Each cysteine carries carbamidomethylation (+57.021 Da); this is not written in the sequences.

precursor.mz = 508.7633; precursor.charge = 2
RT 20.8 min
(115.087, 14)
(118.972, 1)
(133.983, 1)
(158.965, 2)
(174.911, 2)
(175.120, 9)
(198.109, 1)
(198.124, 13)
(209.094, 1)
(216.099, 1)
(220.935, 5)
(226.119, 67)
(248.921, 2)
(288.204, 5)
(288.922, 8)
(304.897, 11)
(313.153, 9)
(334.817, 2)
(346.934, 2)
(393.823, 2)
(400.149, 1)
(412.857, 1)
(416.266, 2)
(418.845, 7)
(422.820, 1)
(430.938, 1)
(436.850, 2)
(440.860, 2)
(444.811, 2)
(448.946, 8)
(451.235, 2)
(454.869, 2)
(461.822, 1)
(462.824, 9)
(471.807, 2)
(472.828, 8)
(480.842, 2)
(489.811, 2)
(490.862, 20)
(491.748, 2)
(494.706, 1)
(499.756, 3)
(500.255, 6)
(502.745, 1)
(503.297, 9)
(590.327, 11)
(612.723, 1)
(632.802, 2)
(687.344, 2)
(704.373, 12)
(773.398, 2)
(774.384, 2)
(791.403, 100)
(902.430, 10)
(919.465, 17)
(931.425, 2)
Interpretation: PQSNSSQLR 0.90
Modifications: none | Calculated mass: 1015.5047 Da | Share of listed intensity explained: 68% | Protein match: Receptor-type tyrosine-protein phosphatase U (PTPRU, Q92729) | Location: 1169-1177 | Precursor neutral mass: 1015.512 Da
Explained peaks: y7 791.403, b2 226.119, y8 919.465, a2 198.124, y6 704.373, y5 590.327, y8-NH3 902.430, y4 503.297, b3 313.153, y1 175.120, precursor-NH3++ 500.255, y2 288.204, precursor-H2O++ 499.756, y7-H2O 773.398, y3 416.266, y7-NH3 774.384, y6-NH3 687.344, y8-H2O++ 451.235, b2-NH3 209.094, int QS 216.099

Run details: The biological material was derived from Homo sapiens. Fragmentation was done with HCD.